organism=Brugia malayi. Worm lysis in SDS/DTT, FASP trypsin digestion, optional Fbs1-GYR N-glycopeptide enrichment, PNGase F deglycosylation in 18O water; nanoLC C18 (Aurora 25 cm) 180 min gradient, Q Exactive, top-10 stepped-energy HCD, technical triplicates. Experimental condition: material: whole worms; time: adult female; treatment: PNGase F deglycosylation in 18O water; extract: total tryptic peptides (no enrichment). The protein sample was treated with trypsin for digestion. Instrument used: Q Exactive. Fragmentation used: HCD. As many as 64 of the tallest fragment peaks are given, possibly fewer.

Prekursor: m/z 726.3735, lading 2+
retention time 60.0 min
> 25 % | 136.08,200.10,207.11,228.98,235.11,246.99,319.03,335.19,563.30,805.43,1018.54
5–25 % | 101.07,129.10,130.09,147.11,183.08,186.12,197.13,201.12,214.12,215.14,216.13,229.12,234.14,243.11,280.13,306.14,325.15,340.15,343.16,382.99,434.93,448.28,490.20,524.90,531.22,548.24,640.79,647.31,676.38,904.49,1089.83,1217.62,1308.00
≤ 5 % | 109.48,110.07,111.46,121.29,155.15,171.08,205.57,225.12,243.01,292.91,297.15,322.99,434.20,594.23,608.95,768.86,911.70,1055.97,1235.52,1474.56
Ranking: {"AYAQNVEIDITSK": "very high, 99%"}
Mods: none | Calculated monoisotopic mass: 1450.7304 Da | Error: +1.4 ppm | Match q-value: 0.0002 | Species: Brugia malayi | Precursor neutral mass: 1450.732 Da
Fragment matches:
- y1 +K, 147.11
- y2 +S, 234.14
- y3 +T, 335.19
- y4 +I, 448.28
- y5 +D, 563.30
- y6 +I, 676.38
- y7 +E, 805.43
- y8 +V, 904.49
- y9 +N, 1018.54
- y11 +AQ, 1217.62
- b2 +AY, 235.11
- b3 +A, 306.14
- b4 +Q, 434.20
- b5 +N, 548.24
- b6 +V, 647.31
- y1-H2O, 129.10
- y1-NH3, 130.09
- y2-H2O, 216.13
- b5-NH3, 531.22
- a2, 207.11
- int(NV-CO), 186.12
- int(IT-H2O), 197.13
- int(AQ), 200.10
- int(VE-CO), 201.12
- int(NV), 214.12
- int(IT), 215.14
- int(VE), 229.12
- int(QN), 243.11
- int(NVE-H2O), 325.15
- int(NVE), 343.16
- Q immonium, 101.07
- Y immonium, 136.08